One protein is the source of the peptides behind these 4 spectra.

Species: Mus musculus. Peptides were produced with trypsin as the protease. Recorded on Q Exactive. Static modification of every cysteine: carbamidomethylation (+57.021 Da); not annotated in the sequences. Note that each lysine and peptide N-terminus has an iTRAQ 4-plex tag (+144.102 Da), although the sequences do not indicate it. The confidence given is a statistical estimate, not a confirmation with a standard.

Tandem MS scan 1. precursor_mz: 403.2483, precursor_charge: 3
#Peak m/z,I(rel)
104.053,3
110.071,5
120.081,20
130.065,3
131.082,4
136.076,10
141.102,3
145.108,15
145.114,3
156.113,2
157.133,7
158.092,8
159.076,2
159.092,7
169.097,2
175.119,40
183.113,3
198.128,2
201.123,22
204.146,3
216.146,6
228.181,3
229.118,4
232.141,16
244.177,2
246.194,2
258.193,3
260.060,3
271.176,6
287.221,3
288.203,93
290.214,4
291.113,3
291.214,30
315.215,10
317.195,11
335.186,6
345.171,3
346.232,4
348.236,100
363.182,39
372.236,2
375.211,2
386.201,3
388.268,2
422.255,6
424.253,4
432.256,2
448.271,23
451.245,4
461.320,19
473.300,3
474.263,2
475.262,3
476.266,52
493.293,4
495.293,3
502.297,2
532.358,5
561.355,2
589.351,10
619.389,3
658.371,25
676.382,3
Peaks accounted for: 291.21: y1 +K, 348.24: y2 +G, 461.32: y3 +I, 532.36: y4 +A, 619.39: y5 +S, 232.14: b1 +S, 363.18: b2 +M, 476.27: b3 +L, 589.35: b4 +L, 676.38: b5 +S, 345.17: b2-18, 658.37: b5-18, 204.15: a1, 335.19: a2, 448.27: a3, 561.36: a4, 131.08: SA-28 internal, 159.08: SA internal, 183.11: LS-18 internal, 201.12: LS internal, 104.05: imm M, 145.11: cleaved tag
Sequence: SMLLSAIGK
Reliability: almost certain, 99%

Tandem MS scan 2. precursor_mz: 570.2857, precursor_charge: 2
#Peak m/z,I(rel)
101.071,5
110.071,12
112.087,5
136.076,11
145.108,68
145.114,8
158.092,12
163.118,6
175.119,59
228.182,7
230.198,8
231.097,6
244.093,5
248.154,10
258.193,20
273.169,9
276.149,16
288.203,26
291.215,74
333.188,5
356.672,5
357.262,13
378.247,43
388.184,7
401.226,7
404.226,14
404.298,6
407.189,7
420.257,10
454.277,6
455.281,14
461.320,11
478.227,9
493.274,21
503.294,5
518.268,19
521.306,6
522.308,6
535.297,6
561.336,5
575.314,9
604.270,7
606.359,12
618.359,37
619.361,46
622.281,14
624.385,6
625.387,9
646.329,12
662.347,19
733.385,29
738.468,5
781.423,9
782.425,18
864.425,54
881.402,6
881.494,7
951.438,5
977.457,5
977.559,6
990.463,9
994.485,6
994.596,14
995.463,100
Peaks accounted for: 175.12: y1 +R, 575.31: y5, 662.35: y6 +S, 733.39: y7 +A, 864.43: y8 +M, 276.15: b1 +M, 407.19: b2 +M, 478.23: b3 +A, 622.28: b5 +SG, 158.09: y1-17, 388.18: y3-17, 604.27: b5-18, 248.15: a1, 112.09: imm R-17, 145.11: cleaved tag
Sequence: MMASGLTER
Reliability: almost certain, 99%

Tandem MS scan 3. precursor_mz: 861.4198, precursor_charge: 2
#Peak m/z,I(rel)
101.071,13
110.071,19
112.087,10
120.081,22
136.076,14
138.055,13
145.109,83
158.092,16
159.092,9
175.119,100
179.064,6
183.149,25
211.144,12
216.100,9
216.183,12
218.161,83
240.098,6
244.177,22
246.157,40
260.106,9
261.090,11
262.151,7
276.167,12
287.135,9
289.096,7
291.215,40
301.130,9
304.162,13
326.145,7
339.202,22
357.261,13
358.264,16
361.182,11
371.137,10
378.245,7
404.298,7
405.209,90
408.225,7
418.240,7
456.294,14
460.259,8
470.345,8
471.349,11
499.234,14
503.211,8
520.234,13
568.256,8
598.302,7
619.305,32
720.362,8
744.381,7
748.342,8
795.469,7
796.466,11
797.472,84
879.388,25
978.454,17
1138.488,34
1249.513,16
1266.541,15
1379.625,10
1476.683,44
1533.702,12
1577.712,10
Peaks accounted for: 175.12: y1 +R, 304.16: y2 +E, 405.21: y3 +T, 520.23: y4 +D, 619.31: y5 +V, 748.34: y6 +E, 879.39: y7 +M, 978.45: y8 +V, 1138.49: y9 +C, 1266.54: y10 +Q, 1379.63: y11 +L, 1476.68: y12 +P, 246.16: b1 +T, 456.29: b3 +PL, 744.38: b5 +QC, 158.09: y1-17, 287.14: y2-17, 503.21: y4-17, 1249.51: y10-17, 218.16: a1, 183.15: PL-28 internal, 211.14: PL internal, 260.11: CV internal, 261.09: ME internal, 289.10: QC internal, 339.20: PLQ internal, 499.23: PLQC internal, 598.30: PLQCV internal, 101.07: imm Q, 112.09: imm R-17, 145.11: cleaved tag
Sequence: TPLQCVMEVDTER
Reliability: almost certain, 99%

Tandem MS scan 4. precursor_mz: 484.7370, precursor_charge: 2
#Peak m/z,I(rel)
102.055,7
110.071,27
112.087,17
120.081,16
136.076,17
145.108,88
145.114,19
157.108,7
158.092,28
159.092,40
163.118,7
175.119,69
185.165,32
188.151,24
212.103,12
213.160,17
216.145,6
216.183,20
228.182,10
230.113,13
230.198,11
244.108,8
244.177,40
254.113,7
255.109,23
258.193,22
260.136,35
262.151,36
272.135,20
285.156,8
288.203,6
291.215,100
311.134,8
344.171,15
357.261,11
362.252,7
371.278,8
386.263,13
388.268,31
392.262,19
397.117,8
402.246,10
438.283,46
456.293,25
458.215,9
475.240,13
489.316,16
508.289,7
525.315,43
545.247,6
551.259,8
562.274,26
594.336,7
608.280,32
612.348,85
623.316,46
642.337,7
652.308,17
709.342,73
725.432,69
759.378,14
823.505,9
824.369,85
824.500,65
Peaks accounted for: 175.12: y1 +R, 475.24: y4 +GGW, 562.27: y5 +S, 709.34: y6 +F, 260.14: b1 +D, 551.26: b4 +FSG, 608.28: b5 +G, 157.11: y1-18, 158.09: y1-17, 344.17: y2-17, 458.22: y4-17, 545.25: y5-17, 112.09: imm R-17, 120.08: imm F, 159.09: imm W, 145.11: cleaved tag
Sequence: DFSGGWR
Reliability: almost certain, 99%

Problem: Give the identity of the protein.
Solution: ATP-binding cassette sub-family F member 2 (Abcf2, Q99LE6).

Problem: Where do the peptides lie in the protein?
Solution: SMLLSAIGK (130-138), TPLQCVMEVDTER (162-174), DFSGGWR (233-239), MMASGLTER (371-379).

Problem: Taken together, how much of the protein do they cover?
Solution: Out of 628 residues, 38; that is 6%.